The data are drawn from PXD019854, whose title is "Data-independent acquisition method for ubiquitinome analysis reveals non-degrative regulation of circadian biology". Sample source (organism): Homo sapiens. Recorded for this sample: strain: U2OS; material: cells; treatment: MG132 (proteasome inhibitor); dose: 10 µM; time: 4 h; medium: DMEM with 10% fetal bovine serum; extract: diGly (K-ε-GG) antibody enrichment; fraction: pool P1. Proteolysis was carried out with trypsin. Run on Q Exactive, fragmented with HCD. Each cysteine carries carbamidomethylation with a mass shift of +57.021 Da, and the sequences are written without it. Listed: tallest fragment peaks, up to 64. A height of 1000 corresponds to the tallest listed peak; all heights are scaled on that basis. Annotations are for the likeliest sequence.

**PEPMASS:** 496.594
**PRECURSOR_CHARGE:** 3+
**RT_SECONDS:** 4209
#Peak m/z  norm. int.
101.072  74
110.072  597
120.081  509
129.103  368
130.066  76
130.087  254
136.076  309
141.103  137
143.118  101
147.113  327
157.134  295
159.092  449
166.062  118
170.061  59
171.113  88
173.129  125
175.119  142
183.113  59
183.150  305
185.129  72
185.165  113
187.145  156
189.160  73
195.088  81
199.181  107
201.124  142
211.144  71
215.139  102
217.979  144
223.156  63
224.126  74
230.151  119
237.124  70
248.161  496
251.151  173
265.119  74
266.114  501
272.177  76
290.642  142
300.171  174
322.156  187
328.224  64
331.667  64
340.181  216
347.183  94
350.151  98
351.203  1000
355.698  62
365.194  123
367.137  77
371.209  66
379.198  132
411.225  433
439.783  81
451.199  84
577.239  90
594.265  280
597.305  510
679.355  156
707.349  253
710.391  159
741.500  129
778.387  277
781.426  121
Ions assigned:
Imm-H: 110.072
y(1)-H2O: 129.103
y(1)-NH3: 130.087
Imm-Y: 136.076
int(GL-CO): 143.118
y(1): 147.113
int(LA-CO): 157.134
Imm-W: 159.092
int(GL): 171.113
int(LA): 185.129
int(HG): 195.088
int(LH-CO): 223.156
y(2)-H2O: 230.151
int(YT-CO): 237.124
y(2): 248.161
int(LH): 251.151
int(YT): 265.119
int(IW-CO): 272.177
y(4)-NH3^2: 290.642
int(IW): 300.171
int(WY-CO): 322.156
b(3)-H2O: 347.183
int(WY): 350.151
y(5)^2: 355.698
b(3): 365.194
int(HGDG): 367.137
int(AIW): 371.209
y(3): 411.225
int(WYT): 451.199
b(6)-NH3: 577.239
b(6): 594.265
y(4): 597.305
a(7): 679.355
b(7): 707.349
y(5): 710.391
b(8): 778.387
y(6): 781.426
Ranking:
  NLHGDGLAIWYTK (near certain)
Molecular formula: C69H102N18O19; Intensity explained: 61%; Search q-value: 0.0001; From protein: VIP36-like protein (LMAN2L, Q9H0V9); Taxon: Homo sapiens; Precursor neutral mass: 1486.760 Da